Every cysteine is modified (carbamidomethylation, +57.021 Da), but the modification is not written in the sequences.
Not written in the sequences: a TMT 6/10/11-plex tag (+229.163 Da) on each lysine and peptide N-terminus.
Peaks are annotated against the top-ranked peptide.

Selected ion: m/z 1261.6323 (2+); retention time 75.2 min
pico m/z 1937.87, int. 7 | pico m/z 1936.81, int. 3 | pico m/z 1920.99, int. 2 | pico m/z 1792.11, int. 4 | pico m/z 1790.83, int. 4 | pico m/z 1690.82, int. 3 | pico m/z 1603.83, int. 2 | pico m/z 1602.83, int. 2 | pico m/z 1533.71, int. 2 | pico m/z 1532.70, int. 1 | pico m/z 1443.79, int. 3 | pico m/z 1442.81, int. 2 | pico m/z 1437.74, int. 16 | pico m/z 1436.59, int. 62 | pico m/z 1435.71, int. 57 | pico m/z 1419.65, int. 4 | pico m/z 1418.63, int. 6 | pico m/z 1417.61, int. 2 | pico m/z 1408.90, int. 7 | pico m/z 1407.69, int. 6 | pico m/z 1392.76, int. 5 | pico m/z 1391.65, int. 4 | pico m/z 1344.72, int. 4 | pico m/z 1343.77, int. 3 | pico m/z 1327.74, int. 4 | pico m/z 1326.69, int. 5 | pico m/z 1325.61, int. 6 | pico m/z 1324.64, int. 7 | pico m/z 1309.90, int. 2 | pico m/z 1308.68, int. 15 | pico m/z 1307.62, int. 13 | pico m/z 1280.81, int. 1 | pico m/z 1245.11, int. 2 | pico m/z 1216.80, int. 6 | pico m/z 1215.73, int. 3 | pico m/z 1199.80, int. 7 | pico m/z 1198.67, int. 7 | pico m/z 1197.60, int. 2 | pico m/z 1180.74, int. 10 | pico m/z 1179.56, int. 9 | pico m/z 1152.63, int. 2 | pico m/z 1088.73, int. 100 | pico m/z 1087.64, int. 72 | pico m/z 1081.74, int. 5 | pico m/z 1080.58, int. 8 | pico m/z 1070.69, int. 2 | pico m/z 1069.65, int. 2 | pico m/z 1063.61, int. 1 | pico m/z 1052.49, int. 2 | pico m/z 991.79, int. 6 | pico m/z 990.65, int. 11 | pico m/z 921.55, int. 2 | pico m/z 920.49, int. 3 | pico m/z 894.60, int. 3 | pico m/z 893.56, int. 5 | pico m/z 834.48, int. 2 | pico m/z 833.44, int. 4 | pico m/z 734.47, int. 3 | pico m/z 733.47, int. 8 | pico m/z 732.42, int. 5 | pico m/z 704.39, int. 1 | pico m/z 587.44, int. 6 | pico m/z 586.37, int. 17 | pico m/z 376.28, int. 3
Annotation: {"376.28": "y1 +K", "733.47": "y4 +FPL", "893.56": "y5 +C", "990.65": "y6 +P", "1087.64": "y7 +P", "1215.73": "y8 +Q", "1343.77": "y9 +Q", "1442.81": "y10 +V", "1602.83": "y11 +C", "1790.83": "y13 +TS", "732.42": "b4", "833.44": "b5 +T", "920.49": "b6 +S", "1080.58": "b7 +C", "1179.56": "b8 +V", "1307.62": "b9 +Q", "1435.71": "b10 +Q", "1532.70": "b11 +P", "1936.81": "b14 +PCF", "1069.65": "y7-H2O", "1070.69": "y7-NH3", "1197.60": "y8-H2O", "1198.67": "y8-NH3", "1088.73": "y16-H2O++", "1417.61": "b10-H2O", "1418.63": "b10-NH3", "704.39": "a4", "1052.49": "a7", "1407.69": "a10", "586.37": "y3 or b3-NH3", "734.47": "y4 isotope", "834.48": "b5 isotope", "894.60": "y5 isotope", "921.55": "b6 isotope", "991.79": "y6 isotope", "1081.74": "b7 isotope", "1419.65": "b10-NH3 isotope", "1436.59": "b10 isotope"}
Top candidate: VNCETSCVQQPPCFPLK
ID confidence: very strong, 99%
PTMs: only the fixed ones | Elemental formula: C103[13C]8H178N26[15N]2O32S3 | Monoisotopic mass: 2521.2533 Da | Protein: Myeloperoxidase (MPO, P05164) | Neutral mass: 2521.250 Da

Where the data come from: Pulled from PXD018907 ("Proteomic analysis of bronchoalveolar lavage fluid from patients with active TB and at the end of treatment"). Sample species: Homo sapiens. Sample details: material: bronchoalveolar lavage fluid supernatant; mixed groups: active TB pretreatment and end of treatment in one TMT set; extract: albumin and IgG depleted, C18 StageTip fractionated peptides; fraction: fraction 6. Protease for the digest: trypsin. The peptide ions were fragmented by CID; the mass spectrometer was Orbitrap Fusion Lumos. Fragment m/z values are accurate only to about 0.5.